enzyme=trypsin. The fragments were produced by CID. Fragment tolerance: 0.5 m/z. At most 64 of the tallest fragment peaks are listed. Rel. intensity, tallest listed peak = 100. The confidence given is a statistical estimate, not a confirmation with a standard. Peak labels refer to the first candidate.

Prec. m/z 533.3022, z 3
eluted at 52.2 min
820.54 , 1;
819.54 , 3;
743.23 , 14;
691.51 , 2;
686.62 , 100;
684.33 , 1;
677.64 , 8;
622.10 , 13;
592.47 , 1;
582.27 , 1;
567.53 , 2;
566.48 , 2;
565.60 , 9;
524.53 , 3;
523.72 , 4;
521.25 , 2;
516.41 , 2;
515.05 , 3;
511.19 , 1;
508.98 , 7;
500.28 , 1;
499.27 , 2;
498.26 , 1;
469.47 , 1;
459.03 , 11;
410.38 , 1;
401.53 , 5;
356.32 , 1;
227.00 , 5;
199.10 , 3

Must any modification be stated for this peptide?
No, none to report.

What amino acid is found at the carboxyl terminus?
Arginine, symbol R.

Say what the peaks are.
508.98	y8++
516.41	y4
565.60	y9++
622.10	y10++
677.64	y11-H2O++
686.62	y11++
743.23	y12++

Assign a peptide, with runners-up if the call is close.
ILELLNEKENNIR
How sure: 0.99